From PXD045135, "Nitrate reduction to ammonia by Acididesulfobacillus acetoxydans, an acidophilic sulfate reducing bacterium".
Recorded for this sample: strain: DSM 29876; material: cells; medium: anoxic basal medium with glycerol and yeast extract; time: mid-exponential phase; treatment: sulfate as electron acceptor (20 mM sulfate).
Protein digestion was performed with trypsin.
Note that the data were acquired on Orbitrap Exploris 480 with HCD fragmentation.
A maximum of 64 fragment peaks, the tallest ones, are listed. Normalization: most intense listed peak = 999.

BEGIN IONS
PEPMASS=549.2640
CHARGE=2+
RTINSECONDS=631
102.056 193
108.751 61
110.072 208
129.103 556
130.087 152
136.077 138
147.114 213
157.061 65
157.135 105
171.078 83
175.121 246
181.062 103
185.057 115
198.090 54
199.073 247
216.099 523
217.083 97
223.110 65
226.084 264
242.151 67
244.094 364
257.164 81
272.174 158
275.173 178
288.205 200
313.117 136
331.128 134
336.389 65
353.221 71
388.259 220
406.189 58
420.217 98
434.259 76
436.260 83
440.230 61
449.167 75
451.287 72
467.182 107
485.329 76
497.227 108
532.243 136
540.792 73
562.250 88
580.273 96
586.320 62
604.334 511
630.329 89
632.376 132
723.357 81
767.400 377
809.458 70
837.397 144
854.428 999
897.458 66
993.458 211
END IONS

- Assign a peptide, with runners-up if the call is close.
  NESYSELQK [99%]

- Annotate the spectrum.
  102.056,immonium E
129.103,y1-18
130.087,y1-17
136.077,immonium Y
147.114,y1
199.073,internal ES-18
216.099,a2
217.083,internal ES
226.084,b2-18
242.151,internal LQ
244.094,b2
257.164,y2-18
275.173,y2
313.117,b3-18
331.128,b3
388.259,y3
467.182,internal ESYS
586.320,y5-18
604.334,y5
767.400,y6
837.397,y7-17
854.428,y7

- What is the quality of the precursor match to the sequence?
  The mass error is +8.9 ppm, as the calculated m/z is 549.2591.

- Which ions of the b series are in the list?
  b2 and b3.

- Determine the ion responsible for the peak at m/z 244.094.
  The peak at m/z 244.094 comes from b2, that is, the first 2 residues (NE), charge 1+.

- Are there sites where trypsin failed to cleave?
  No missed sites.